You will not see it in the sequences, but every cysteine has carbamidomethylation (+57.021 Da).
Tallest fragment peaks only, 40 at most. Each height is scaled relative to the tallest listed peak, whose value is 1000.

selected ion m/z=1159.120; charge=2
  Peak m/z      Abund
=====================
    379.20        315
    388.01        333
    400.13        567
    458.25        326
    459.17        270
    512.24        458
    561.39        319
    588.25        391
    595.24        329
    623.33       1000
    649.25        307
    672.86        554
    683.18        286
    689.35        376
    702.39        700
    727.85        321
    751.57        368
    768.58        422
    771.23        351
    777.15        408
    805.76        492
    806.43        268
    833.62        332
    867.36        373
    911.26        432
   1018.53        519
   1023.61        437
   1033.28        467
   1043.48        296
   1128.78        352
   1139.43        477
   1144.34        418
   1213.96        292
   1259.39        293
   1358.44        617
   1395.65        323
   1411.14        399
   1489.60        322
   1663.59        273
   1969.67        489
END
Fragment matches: y5 588.25 | b5 623.33 | b7 +PL 833.62 | b10 +GGA 1018.53 | b15 2+ 751.57 | y6-H2O 683.18 | b6-H2O 702.39
Putative IDs:
* IMIHQPLGGAQGQAVDIEIQAK [probable]
PTMs: none
Share of listed intensity explained: 22%
Bonds covered: 5 of 21
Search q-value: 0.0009
Organism: Trichodesmium erythraeum
Measured neutral mass: 2316.225 Da

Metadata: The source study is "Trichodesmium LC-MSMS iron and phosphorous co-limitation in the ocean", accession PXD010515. The sample was sourced from Trichodesmium erythraeum IMS101. Sample conditions: strain: IMS101. Digestion was done with trypsin. Analysis was carried out on Orbitrap Fusion. MS2 resolution: low (0.5 m/z tolerance).